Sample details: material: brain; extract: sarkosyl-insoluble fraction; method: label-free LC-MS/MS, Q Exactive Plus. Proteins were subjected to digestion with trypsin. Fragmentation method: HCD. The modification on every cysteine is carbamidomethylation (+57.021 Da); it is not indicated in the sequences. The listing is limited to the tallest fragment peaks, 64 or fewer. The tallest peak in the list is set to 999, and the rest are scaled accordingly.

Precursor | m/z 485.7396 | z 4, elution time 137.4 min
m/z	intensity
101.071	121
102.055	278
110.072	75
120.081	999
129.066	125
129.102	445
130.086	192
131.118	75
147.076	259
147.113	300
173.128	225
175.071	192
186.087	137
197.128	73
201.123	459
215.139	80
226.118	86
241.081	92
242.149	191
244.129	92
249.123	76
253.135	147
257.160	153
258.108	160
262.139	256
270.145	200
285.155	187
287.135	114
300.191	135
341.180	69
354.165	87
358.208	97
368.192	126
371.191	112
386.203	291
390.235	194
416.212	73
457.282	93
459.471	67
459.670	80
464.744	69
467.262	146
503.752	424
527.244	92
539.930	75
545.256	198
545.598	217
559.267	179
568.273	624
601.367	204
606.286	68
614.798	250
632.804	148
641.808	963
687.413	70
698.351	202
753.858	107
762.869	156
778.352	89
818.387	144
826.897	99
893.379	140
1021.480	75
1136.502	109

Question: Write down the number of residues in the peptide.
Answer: It has 16 residues.

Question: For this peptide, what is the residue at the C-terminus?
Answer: Lysine [K].

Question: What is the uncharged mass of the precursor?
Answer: 1938.929 Da. Working: subtract the proton mass 1.00728 from the m/z, then multiply by 4.

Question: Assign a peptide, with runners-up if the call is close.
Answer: SSIQELFEMRVDDKDK (prob. 99%)

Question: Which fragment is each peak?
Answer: imm. Q at 101.071 | imm. E at 102.055 | imm. F at 120.081 | y_1-H2O at 129.102 | y_1-NH3 at 130.086 | a_2 at 147.076 | y_1 at 147.113 | internal-SI-CO at 173.128 | b_2 at 175.071 | internal-SI at 201.123 | internal-IQ at 242.149 | y_2-H2O at 244.129 | y_4^2 at 253.135 | internal-QE at 258.108 | y_2 at 262.139 | b_3-H2O at 270.145 | internal-IQE at 371.191 | y_3 at 390.235 | b_4 at 416.212 | y_8^2 at 503.752 | b_5-H2O at 527.244 | b_5 at 545.256 | y_9-H2O^2 at 559.267 | y_9^2 at 568.273 | y_10-H2O^2 at 632.804 | y_10^2 at 641.808 | y_11^2 at 698.351 | y_12-H2O^2 at 753.858 | y_12^2 at 762.869 | y_13-NH3^2 at 818.387 | y_13^2 at 826.897

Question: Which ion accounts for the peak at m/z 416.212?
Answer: The peak at m/z 416.212 is the ion b_4, which here means the first 4 residues (SSIQ), charge 1+.

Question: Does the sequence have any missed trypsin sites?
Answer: Yes: after R10 and K14 (2 in all).

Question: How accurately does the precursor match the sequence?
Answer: From the calculated m/z, 485.7412, an error of -3.3 ppm follows.

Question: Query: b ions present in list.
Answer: b2, b4 and b5.